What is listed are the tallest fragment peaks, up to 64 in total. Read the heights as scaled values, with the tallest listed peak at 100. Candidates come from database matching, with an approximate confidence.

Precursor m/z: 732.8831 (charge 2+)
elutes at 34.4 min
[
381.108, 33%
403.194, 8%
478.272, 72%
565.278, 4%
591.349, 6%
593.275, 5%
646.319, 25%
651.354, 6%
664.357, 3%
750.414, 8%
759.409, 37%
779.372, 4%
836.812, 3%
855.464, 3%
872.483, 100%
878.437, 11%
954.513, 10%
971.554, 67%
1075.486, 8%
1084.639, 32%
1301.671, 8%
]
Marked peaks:
* 646.319 = y5
* 759.409 = y6 +I
* 872.483 = y7 +L
* 971.554 = y8 +V
* 1084.639 = y9 +L
* 1301.671 = y11 +GC(cam)
* 651.354 = y11(2+)
* 593.275 = b5
* 855.464 = y7-17
* 954.513 = y8-17
* 565.278 = a5
Call: YGC(cam)LVLIENVER (99%)
Elemental formula: C64H105N17O20S; Calculated monoisotopic mass: 1463.7443 Da; Bonds covered: 6 of 11

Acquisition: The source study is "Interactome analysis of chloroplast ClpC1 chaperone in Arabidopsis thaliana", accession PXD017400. Sample: Arabidopsis thaliana. The sample: material: rosette leaf, StrepTactin affinity eluate. Peptides were produced with trypsin as the protease. Spectra were acquired on Q Exactive.